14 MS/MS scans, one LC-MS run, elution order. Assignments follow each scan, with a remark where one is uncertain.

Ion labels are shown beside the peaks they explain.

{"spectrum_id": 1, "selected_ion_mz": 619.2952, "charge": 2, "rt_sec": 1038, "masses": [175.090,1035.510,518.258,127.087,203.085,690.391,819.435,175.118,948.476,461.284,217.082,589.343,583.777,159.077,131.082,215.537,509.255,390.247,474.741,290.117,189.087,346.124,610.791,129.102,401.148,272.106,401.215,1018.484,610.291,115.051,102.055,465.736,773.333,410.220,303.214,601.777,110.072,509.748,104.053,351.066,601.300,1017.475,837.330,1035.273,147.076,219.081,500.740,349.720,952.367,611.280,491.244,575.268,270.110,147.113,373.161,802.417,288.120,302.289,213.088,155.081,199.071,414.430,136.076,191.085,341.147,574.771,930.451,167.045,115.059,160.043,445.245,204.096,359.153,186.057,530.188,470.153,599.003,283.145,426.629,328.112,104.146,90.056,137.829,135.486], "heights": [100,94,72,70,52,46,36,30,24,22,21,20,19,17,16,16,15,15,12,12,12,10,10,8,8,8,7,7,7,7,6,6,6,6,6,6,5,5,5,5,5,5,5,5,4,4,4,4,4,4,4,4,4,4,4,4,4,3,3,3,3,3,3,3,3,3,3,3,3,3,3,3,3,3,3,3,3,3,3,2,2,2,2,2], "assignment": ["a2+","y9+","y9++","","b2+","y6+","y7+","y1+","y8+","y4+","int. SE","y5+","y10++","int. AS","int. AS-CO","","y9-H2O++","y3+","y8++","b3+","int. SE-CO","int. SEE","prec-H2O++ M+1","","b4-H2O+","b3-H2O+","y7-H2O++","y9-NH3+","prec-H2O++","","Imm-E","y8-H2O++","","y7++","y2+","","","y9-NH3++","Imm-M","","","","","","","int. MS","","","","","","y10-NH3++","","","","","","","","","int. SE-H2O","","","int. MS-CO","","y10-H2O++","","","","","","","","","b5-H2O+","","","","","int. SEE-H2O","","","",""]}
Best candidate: AMSEETQASKR
Probability: 99%
Close rivals: nothing close
PTMs: none
Elemental formula: C48H84N16O20S
Calculated mass: 1236.5769 Da
Intensity explained: 75%

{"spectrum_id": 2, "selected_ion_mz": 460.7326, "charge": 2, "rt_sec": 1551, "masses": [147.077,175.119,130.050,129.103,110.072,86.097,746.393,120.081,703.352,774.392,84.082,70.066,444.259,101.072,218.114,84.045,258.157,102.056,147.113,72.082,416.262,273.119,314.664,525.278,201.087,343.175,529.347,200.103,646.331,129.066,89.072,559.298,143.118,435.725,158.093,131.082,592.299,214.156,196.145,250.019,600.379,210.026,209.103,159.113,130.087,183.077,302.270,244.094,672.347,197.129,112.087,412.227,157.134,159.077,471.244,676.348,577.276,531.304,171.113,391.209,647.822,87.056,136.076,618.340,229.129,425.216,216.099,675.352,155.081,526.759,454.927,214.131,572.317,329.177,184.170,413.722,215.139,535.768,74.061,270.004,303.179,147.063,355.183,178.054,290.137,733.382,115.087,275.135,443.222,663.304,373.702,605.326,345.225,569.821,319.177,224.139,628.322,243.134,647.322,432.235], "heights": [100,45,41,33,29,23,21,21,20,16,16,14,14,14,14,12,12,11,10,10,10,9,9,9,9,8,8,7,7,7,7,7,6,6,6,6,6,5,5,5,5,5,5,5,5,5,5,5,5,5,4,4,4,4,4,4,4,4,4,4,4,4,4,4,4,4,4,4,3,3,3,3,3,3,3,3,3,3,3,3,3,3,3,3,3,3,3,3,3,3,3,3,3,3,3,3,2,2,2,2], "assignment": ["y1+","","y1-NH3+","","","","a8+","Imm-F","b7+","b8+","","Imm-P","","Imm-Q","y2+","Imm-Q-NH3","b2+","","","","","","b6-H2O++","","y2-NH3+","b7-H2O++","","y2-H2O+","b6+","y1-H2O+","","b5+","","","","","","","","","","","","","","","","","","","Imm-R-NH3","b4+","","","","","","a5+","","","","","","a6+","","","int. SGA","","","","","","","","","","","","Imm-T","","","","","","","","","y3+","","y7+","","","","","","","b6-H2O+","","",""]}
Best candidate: RTPGFSGAQ
Probability: 99%
Close rivals: nothing close
PTMs: none
Elemental formula: C39H61N13O13
Calculated mass: 919.4512 Da
Intensity explained: 45%
Protein match: FtsH protease (FTSH, D8LBE1)

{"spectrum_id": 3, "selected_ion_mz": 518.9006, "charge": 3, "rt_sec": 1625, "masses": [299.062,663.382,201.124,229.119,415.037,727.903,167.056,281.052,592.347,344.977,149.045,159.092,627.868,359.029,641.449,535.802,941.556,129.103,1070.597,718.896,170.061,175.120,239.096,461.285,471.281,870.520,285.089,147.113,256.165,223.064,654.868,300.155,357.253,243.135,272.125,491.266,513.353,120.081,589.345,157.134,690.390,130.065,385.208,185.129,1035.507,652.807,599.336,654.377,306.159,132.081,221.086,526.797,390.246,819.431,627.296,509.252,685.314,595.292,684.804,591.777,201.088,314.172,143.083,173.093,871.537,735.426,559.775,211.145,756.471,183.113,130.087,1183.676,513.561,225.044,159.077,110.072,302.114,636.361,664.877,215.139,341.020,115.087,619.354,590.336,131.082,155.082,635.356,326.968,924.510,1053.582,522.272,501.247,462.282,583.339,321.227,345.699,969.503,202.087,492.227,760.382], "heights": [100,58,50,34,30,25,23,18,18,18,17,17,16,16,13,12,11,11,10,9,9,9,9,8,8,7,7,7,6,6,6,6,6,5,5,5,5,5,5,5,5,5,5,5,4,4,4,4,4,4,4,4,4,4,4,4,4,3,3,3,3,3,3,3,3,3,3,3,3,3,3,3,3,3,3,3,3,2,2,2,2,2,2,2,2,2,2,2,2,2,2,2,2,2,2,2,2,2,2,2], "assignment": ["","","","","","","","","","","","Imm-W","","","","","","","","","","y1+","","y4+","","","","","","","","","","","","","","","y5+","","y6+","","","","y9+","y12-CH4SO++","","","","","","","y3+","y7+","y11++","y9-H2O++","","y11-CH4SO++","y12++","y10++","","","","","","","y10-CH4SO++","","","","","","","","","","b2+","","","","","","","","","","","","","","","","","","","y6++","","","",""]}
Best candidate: WDAM[Oxidation]SEETQASKR
Probability: 90%
Close rivals: nothing close
PTMs: oxidation on M4
Elemental formula: C63H99N19O25S
Calculated mass: 1553.6780 Da
Intensity explained: 10%

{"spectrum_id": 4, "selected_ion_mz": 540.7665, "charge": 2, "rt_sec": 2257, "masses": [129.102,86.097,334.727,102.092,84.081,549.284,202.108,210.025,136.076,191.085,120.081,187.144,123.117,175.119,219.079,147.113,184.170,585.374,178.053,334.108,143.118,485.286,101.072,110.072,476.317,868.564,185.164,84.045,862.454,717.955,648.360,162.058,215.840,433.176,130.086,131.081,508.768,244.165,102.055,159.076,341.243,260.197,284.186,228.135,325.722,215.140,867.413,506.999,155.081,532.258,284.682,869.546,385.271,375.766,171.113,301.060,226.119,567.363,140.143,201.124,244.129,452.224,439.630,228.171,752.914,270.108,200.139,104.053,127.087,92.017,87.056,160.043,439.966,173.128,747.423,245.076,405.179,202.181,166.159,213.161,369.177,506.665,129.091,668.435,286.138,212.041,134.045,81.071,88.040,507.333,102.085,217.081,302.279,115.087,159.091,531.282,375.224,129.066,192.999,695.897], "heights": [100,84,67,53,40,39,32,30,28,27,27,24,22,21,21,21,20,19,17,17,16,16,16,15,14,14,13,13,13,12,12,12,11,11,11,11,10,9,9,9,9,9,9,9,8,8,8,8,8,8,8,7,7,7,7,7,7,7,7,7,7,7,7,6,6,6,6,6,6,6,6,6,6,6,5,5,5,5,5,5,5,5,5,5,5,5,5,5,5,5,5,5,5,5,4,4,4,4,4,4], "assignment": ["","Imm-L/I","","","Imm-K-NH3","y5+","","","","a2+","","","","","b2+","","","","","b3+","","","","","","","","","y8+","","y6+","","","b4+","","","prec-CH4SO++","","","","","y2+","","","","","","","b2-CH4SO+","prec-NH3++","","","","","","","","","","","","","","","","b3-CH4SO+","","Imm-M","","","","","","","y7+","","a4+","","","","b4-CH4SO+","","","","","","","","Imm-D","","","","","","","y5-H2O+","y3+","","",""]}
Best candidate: M[Oxidation]ADVVSSDKL
Probability: 75%
Close rivals: none of these 25%

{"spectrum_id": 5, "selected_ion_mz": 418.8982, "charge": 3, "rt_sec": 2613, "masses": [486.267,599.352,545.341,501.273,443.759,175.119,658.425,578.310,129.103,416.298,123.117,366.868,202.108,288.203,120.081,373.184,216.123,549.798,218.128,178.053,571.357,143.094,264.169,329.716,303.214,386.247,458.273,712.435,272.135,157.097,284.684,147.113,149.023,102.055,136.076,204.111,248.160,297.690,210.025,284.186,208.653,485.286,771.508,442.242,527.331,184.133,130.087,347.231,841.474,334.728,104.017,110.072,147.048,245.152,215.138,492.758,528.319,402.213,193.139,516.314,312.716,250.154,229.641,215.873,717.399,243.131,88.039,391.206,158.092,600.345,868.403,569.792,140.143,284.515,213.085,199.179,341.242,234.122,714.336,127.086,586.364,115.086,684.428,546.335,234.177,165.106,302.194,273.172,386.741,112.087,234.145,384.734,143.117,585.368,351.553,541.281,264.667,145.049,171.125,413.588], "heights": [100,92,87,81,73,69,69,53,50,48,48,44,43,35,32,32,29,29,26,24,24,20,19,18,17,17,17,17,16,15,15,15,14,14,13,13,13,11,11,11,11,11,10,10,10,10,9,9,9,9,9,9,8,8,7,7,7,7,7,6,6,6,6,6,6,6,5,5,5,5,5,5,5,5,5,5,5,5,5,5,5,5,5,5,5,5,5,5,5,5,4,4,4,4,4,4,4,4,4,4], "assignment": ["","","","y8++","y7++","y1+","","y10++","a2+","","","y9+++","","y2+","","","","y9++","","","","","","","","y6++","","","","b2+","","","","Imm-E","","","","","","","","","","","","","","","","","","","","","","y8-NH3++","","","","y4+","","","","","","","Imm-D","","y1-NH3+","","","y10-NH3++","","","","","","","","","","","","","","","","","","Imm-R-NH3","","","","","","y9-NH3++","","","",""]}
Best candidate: VGPN[Deamidated]DRVVELR
Probability: 99%
Close rivals: nothing close
PTMs: deamidation on N4
Elemental formula: C53H91N17O18
Calculated mass: 1253.6728 Da
Intensity explained: 30%
Protein match: PDZ domain-containing protein (Esi_0082_0088, D8LTE7)

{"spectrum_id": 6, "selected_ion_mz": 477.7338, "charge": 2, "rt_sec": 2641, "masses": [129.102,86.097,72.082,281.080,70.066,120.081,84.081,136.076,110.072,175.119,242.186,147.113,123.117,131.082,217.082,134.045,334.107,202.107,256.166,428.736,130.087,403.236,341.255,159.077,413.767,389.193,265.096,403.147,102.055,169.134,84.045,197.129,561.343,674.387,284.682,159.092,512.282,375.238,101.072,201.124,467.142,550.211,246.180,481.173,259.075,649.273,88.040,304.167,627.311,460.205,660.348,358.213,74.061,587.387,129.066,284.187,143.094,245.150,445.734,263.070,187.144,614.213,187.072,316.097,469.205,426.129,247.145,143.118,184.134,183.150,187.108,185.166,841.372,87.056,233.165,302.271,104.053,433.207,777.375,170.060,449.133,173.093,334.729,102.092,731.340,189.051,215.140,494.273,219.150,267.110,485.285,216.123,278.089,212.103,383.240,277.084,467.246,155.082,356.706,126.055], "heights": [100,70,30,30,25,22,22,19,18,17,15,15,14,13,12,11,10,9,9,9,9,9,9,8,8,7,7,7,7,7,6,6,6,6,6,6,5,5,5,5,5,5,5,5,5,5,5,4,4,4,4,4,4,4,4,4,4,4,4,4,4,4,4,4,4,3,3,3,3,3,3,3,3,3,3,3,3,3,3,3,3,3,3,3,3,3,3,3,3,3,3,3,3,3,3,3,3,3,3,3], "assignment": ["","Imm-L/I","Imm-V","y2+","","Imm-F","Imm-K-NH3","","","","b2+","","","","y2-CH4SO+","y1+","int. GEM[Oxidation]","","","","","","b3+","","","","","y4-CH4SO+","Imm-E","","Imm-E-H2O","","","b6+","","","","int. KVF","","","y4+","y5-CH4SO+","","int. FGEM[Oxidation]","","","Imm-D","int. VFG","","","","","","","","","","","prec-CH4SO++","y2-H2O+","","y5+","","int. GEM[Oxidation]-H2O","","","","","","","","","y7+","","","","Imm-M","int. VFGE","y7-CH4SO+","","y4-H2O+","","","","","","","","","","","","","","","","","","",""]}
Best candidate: IKVFGEM[Oxidation]D
Probability: 75%
Close rivals: none of these 25%

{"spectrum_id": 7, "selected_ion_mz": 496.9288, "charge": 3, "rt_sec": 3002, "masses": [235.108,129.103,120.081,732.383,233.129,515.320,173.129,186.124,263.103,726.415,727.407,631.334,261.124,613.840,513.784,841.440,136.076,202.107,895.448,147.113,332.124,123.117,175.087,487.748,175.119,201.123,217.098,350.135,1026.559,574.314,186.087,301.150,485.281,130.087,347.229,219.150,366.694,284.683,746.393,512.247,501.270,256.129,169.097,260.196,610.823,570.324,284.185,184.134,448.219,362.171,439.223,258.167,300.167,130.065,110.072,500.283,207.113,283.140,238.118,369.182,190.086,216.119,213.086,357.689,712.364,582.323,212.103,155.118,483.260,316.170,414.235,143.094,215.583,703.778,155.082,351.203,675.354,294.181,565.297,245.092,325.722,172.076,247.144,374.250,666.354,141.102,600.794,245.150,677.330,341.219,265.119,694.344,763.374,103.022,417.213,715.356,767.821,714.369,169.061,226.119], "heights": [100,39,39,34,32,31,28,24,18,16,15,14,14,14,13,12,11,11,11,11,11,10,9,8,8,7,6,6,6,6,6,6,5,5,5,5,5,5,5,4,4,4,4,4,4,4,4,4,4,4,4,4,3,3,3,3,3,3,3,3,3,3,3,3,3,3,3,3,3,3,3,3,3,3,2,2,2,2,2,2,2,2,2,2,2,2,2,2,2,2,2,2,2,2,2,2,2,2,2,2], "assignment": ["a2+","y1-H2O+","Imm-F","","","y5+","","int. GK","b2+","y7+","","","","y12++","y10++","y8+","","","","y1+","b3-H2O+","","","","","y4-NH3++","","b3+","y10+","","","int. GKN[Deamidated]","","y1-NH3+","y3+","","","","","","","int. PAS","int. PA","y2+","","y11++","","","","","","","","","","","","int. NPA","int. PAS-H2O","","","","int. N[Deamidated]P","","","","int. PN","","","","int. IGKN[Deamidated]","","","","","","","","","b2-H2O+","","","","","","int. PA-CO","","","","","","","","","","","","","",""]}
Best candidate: DFSIGKN[Deamidated]PNPASIK
Probability: 85%
Close rivals: DFSIGKNPN[Deamidated]PASIK 10%
The fragments leave the site open.
PTMs: deamidation on N7
Elemental formula: C66H105N17O22
Calculated mass: 1487.7620 Da
Intensity explained: 51%
Protein match: Photosystem I reaction center subunit II (psaD, D1J785)

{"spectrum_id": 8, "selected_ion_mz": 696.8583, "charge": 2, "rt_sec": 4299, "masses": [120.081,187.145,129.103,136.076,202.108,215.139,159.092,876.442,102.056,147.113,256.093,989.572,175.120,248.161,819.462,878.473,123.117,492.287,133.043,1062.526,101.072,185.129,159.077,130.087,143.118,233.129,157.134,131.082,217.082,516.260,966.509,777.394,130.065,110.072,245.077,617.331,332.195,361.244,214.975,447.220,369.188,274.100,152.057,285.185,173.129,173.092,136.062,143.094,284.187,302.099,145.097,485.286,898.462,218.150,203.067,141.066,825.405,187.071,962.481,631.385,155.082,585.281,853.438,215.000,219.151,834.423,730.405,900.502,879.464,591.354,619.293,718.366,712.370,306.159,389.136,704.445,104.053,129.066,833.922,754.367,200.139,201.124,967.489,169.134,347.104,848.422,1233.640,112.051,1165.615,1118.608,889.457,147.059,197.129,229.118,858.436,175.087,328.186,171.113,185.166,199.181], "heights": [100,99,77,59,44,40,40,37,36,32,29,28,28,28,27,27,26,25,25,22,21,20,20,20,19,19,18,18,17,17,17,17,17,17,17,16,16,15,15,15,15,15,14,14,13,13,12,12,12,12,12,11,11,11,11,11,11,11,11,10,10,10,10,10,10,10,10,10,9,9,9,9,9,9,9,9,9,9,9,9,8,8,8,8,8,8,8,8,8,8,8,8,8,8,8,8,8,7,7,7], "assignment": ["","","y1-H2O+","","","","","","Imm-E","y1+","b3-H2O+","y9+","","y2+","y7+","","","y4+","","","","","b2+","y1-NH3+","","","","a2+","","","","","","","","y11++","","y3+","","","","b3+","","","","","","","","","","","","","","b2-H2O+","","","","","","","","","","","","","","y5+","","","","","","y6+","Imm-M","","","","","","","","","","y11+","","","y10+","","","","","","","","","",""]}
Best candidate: ASDEGLDLVMITK with an M+1 precursor
Probability: 99%
Close rivals: nothing close
PTMs: none
Elemental formula: C59H102N14O22S
Calculated mass: 1390.7014 Da
Intensity explained: 25%
Protein match: Translation initiation factor IF-3 (Esi_0070_0072, D8LS76)

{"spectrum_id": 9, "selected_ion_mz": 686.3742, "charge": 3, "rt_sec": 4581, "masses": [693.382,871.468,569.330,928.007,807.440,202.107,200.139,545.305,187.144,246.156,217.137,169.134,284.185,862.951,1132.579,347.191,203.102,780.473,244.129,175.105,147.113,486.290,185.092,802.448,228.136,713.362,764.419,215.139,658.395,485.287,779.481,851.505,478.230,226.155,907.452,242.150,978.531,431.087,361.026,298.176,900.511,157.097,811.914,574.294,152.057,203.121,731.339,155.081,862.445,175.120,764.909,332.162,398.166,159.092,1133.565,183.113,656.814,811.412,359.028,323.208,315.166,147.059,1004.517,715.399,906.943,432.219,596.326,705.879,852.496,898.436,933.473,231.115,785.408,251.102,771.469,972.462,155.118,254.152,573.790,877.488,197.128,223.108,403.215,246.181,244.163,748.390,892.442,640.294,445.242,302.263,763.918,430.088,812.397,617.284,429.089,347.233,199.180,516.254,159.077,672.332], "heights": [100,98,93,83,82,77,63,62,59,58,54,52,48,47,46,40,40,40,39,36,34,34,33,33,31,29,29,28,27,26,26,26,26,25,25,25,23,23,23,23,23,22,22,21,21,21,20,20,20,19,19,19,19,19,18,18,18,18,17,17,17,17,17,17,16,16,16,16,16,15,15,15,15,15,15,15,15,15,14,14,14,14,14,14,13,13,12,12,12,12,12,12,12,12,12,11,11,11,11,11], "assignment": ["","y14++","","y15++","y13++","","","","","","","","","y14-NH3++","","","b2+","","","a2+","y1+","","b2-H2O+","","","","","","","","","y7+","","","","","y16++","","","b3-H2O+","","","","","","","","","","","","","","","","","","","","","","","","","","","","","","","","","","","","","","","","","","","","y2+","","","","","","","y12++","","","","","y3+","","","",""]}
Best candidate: TTIQSNYERIPFLFTVK
Probability: 99%
Close rivals: nothing close
PTMs: none
Elemental formula: C96H149N23O27
Calculated mass: 2056.0993 Da
Intensity explained: 21%
Protein match: Manganese stabilising protein (PsbO, D8LG03)

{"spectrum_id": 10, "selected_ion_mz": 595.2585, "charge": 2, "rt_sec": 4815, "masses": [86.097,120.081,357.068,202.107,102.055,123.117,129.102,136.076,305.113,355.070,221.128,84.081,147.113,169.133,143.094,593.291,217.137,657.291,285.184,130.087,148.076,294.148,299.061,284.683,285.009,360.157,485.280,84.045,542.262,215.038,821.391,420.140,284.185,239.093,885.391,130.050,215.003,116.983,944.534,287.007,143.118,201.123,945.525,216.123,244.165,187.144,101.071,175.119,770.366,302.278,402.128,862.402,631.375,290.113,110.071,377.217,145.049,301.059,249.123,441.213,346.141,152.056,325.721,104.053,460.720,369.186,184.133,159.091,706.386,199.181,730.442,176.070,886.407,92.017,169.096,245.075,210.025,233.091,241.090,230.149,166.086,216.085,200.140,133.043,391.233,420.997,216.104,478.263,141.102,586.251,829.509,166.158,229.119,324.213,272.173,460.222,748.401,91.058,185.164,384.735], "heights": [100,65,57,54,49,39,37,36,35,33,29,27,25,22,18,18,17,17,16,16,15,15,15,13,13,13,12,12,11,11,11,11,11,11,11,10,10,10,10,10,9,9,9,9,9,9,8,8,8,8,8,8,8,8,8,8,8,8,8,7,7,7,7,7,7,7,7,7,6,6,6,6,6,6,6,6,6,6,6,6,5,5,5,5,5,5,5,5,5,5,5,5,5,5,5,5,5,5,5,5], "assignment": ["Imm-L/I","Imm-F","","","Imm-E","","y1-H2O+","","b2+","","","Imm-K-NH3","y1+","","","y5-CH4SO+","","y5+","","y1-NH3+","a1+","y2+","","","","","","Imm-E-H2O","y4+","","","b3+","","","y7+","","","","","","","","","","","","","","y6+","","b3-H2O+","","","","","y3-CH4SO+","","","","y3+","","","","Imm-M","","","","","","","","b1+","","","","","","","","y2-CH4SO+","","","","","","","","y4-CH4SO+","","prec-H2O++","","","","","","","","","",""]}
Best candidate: [Formyl]-FEDIDTFM[Oxidation]K
Probability: 85%
Close rivals: none of these 15%
PTMs: formylation on the N-terminus and oxidation on M8
Elemental formula: C53H76N10O19S
Calculated mass: 1188.5009 Da
Intensity explained: 39%
Protein match: Uncharacterized protein (Esi_0003_0221, D7FW46)

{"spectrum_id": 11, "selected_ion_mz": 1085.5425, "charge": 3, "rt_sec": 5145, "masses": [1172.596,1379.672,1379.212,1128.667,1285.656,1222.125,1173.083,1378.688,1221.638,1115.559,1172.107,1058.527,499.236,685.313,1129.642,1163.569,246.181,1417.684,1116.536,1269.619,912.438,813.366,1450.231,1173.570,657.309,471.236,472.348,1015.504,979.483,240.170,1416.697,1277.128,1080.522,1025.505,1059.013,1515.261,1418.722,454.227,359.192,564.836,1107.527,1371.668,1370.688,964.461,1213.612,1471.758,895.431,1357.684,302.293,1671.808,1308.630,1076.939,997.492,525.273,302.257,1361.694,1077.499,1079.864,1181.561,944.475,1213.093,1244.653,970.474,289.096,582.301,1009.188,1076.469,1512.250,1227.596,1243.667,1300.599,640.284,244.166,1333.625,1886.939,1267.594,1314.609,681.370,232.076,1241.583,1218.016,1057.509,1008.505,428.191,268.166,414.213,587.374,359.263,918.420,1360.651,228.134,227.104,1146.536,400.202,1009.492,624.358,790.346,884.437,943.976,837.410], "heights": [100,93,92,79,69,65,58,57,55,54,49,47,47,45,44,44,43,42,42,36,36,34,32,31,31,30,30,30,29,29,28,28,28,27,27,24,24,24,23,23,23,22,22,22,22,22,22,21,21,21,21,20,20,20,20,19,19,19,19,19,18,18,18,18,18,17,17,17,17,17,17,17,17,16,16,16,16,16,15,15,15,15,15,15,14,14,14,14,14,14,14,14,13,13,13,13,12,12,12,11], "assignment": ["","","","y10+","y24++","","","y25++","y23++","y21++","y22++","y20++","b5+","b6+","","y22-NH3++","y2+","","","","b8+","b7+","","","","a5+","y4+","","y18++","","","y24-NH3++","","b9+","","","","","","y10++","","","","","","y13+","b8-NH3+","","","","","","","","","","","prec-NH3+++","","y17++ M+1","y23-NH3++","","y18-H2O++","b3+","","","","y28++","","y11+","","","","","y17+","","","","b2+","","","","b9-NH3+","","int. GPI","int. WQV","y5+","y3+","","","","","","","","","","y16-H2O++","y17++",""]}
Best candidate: AC[Carbamidomethyl]GPIWQVLNSAATNAENNN[Deamidated]GLNKEDLIVK
Probability: 85%
Close rivals: AC[Carbamidomethyl]GPIWQVLNSAATNAENNNGLN[Deamidated]KEDLIVK 5%
The fragments leave the site open.
PTMs: carbamidomethylation on C2 and deamidation on N20
Elemental formula: C139H224N40O48S
Calculated mass: 3253.6037 Da
Intensity explained: 41%
Protein match: Large ribosomal subunit protein uL22c (rpl22, D1J747)

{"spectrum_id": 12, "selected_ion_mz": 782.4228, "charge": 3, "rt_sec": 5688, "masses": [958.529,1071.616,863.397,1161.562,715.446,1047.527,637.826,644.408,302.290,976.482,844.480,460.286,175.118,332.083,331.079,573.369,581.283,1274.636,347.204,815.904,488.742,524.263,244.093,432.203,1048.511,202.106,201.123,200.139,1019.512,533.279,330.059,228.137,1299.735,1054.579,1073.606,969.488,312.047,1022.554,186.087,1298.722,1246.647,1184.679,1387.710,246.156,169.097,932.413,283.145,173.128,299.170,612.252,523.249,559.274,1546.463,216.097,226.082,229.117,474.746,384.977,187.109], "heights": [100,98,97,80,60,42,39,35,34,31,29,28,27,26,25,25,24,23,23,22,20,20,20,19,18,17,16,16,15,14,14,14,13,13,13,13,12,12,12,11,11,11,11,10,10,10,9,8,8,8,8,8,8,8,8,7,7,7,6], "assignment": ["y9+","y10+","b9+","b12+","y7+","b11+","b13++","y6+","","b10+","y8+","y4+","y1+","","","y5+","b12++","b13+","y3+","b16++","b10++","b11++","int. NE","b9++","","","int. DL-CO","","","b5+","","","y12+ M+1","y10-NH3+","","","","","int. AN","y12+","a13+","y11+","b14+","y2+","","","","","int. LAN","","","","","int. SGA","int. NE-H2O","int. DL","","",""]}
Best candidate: RTAGFSGADLANILNEAAILTAR
Probability: 99%
Close rivals: nothing close
PTMs: none
Elemental formula: C101H169N31O33
Calculated mass: 2344.2499 Da
Intensity explained: 76%
Protein match: ATP-dependent zinc metalloprotease FtsH (ftsH, D1J722)

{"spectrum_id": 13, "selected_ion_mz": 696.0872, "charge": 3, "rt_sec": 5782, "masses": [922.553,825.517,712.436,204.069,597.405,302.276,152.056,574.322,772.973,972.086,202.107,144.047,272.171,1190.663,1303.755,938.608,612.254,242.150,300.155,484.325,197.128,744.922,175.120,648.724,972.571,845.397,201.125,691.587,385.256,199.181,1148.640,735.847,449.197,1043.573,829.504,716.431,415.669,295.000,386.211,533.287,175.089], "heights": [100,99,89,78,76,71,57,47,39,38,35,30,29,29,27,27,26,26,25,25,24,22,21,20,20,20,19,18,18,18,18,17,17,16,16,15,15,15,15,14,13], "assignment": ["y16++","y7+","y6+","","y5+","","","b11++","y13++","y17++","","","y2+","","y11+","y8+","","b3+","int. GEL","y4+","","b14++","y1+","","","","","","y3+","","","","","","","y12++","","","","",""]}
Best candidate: AAVGELLKLDHLIDLVIPR with an M+1 precursor
Probability: 99%
Close rivals: nothing close
PTMs: none
Elemental formula: C96H165N25O26
Calculated mass: 2084.2358 Da
Intensity explained: 54%
Protein match: Delta-1-pyrroline-5-carboxylate synthase (P5CS, D7G5M6)

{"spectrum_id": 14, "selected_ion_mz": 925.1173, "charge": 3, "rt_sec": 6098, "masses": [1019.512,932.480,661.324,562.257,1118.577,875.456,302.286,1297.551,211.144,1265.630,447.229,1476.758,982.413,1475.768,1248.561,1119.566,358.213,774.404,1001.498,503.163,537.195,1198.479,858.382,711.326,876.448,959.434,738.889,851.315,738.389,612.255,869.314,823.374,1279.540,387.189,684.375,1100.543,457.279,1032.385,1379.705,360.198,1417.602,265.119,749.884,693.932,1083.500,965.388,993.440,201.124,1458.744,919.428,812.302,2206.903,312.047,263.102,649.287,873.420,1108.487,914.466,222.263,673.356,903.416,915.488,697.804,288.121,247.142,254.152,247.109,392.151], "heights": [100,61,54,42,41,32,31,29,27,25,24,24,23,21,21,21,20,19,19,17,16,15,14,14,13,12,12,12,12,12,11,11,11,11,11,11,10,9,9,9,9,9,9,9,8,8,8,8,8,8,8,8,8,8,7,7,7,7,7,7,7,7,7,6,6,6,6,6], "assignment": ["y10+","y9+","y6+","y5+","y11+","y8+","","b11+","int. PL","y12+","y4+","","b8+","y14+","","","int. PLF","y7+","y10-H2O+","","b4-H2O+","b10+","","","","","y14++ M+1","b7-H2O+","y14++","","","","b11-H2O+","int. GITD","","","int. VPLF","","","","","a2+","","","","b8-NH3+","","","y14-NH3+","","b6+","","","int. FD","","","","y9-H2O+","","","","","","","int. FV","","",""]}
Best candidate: EYFDEQGITDVPLFVSGTLVDQSGR with an M+1 precursor
Probability: 98%
Close rivals: nothing close
PTMs: none
Elemental formula: C123H186N30O43
Calculated mass: 2771.3290 Da
Intensity explained: 63%
Protein match: Methionine synthase (MTR, D7FUT0)

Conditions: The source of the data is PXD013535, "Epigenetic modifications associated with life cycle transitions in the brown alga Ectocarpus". The biological material was derived from Ectocarpus siliculosus. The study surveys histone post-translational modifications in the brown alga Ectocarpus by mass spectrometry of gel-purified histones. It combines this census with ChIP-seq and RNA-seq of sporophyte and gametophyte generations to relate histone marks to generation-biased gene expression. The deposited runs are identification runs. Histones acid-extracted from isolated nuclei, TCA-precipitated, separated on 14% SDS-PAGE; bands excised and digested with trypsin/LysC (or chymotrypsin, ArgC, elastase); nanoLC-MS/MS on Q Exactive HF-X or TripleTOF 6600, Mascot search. The protease used was trypsin. Fragmentation: HCD; instrument: Q Exactive HF-X.